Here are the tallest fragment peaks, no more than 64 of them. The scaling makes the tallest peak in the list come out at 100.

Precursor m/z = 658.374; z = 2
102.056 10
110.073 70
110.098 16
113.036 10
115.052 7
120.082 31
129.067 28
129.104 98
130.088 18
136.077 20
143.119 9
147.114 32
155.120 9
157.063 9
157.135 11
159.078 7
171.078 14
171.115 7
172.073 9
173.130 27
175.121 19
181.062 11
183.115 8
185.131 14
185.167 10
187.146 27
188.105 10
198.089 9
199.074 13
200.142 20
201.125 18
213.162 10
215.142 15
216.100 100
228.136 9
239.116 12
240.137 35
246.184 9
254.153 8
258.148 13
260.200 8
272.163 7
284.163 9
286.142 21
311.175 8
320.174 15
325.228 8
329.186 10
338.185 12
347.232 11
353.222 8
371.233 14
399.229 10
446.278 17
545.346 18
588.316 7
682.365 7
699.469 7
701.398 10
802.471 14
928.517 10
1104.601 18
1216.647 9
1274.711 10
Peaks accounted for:
m/z 129.104: y1-H2O
m/z 240.137: b3-H2O
m/z 147.114: y1
m/z 173.130: a2
m/z 545.346: y4
m/z 130.088: y1-NH3
m/z 201.125: b2
m/z 258.148: b3
m/z 102.056: imm. E
m/z 329.186: b4
m/z 311.175: b4-H2O
m/z 183.115: b2-H2O
m/z 260.200: y2
First choice: VTGAVN(deam)EVERIK (likely); alternatively VTGAVNEVERIK as its M+1 isotope (long shot)

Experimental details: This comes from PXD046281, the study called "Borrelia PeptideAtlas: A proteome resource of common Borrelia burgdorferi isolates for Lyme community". Taxon: Borreliella burgdorferi. Sample conditions: strain: B31; time: stationary phase; method: Q Exactive.